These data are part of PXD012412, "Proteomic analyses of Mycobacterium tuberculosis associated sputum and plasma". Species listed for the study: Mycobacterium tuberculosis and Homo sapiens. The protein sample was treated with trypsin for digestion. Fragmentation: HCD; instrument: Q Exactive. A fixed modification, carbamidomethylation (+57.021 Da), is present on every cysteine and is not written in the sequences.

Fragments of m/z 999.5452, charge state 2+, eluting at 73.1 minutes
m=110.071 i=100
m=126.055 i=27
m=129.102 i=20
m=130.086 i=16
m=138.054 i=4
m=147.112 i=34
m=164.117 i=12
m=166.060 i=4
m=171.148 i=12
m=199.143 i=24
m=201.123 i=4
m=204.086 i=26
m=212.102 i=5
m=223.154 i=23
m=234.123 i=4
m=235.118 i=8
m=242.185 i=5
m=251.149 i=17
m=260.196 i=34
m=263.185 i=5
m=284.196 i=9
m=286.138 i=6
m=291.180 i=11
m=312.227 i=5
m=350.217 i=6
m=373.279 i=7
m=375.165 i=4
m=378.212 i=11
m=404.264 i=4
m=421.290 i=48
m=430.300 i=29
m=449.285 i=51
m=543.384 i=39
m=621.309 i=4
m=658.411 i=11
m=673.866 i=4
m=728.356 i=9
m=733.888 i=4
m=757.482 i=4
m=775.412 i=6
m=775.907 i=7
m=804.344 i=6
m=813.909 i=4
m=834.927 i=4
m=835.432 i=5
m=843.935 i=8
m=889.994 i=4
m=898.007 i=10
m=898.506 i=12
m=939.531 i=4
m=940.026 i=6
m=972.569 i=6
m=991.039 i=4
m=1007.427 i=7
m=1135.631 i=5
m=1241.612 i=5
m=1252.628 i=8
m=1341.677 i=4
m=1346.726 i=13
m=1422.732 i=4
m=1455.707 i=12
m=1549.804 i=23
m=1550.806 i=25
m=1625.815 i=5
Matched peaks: 147.112 (y1); 260.196 (y2); 373.279 (y3); 430.300 (y4); 543.384 (y5); 658.411 (y6); 757.482 (y7); 972.569 (y9); 1135.631 (y10); 1549.804 (y12); 775.412 (y12^2+); 843.935 (y13^2+); 199.143 (b2); 312.227 (b3); 449.285 (b4); 1241.612 (b9); 621.309 (b9^2+); 1455.707 (b11); 728.356 (b11^2+); 1625.815 (b13); 129.102 (y1-H2O); 130.086 (y1-NH3); 242.185 (y2-H2O); 834.927 (y13-H2O^2+); 171.148 (a2); 421.290 (a4); 991.039 (prec-NH3^2+); 223.154 (int(LH-CO)); 235.118 (int(HP)); 251.149 (int(LH)); 284.196 (int(IGL)); 286.138 (int(DIG)); 350.217 (int(VLH)); 110.071 (H immonium); 775.907 (y12^2+ 13C); 835.432 (y13-H2O^2+ 13C); 1550.806 (y12 13C)
Top candidate: VVLHPN[+203.0794]YSQVDIGLIK
Match confidence: highly likely
Modified residues: an N-acetylhexosamine on N6; Matched intensity: 75%; Bonds covered: 12 of 15; Protein match: Haptoglobin (HP, P00738); Residues: 236-251; Taxon: Homo sapiens; Precursor neutral mass: 1997.076 Da; Stretches of unproven order: P5-N6, S8-Q9